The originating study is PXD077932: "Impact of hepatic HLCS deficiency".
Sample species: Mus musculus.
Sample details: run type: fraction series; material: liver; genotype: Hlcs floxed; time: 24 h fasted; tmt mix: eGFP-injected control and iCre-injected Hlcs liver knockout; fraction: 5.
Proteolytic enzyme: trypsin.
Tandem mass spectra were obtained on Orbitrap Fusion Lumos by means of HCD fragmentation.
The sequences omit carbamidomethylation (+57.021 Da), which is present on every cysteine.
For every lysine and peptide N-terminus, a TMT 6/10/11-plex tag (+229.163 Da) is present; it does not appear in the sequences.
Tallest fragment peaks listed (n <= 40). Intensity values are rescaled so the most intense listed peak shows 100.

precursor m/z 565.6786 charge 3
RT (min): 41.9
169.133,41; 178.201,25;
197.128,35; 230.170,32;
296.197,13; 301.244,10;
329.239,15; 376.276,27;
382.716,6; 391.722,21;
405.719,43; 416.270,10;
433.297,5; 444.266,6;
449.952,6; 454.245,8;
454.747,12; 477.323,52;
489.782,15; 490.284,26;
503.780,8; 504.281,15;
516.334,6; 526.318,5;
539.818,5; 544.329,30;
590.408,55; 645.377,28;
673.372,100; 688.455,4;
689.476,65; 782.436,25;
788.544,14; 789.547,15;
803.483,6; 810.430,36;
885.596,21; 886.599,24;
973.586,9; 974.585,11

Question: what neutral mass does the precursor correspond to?
1694.014 Da [(m/z − 1.00728) × 3].

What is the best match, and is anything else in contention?
#1 VSQEHPVVLTK | 99%

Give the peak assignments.
- 376.276: y1
- 477.323: y2
- 590.408: y3
- 689.476: y4
- 788.544: y5
- 885.596: y6
- 329.239: b1
- 416.270: b2
- 544.329: b3
- 673.372: b4
- 810.430: b5
- 405.719: b5++
- 454.245: b6++
- 503.780: b7++
- 526.318: b3-H2O
- 301.244: a1
- 516.334: a3
- 645.377: a4
- 782.436: a5
- 169.133: internal PV-CO
- 197.128: internal PV
- 296.197: internal PVV
- 230.170: whole tag
- 886.599: y6 iso1